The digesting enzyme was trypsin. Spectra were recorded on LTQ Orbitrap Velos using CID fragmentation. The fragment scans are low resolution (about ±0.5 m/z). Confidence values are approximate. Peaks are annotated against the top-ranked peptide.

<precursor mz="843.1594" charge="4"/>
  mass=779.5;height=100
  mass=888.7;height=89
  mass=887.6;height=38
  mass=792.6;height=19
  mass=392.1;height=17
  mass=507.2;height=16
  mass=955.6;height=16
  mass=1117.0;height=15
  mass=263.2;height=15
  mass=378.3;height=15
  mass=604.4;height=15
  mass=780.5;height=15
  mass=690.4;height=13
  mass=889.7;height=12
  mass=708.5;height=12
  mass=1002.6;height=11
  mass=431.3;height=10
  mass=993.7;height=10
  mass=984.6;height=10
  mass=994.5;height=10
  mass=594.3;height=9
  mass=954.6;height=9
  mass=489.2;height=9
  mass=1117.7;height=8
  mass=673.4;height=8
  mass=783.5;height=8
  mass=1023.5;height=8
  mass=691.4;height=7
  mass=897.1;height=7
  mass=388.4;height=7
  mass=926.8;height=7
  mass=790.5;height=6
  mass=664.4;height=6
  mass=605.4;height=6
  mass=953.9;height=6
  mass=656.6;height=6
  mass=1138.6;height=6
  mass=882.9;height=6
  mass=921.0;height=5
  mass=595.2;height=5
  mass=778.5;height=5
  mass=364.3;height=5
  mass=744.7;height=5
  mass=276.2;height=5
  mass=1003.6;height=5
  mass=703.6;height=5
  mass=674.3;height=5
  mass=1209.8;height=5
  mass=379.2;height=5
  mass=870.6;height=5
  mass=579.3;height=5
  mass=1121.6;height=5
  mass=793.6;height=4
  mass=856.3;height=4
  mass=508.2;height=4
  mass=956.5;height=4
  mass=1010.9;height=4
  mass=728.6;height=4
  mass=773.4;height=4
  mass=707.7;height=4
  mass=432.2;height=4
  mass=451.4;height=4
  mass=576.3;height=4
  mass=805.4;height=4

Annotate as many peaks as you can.
276.2 = y2, 604.4 = y5, 703.6 = y6, 790.5 = y7, 887.6 = y8, 1002.6 = y9, 897.1 = y13(2+), 1117.0 = y17(2+), 1209.8 = y19(2+), 955.6 = y23(3+), 993.7 = y24(3+), 392.1 = b3, 507.2 = b4, 594.3 = b5, 805.4 = b7, 1023.5 = b9, 1138.6 = b10, 870.6 = y8-17, 984.6 = y9-18, 489.2 = b4-18, 576.3 = b5-18, 690.4 = b6-18, 364.3 = a3, 508.2 = b4+i, 605.4 = y5+i, 1003.6 = y9+i

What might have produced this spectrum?
[+42.0106]-SDFDSNPFADPDLNNPFK[+304.2054]DPSVTQVTR
Estimated confidence: 99%

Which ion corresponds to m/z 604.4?
m/z 604.4 is y5: the last 5 residues (TQVTR), charge 1+.

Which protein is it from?
Secretory carrier-associated membrane protein 1 (Scamp1, P56603, Rattus norvegicus), residues 2 to 28.

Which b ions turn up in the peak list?
b3, b4, b5, b7, b9 and b10.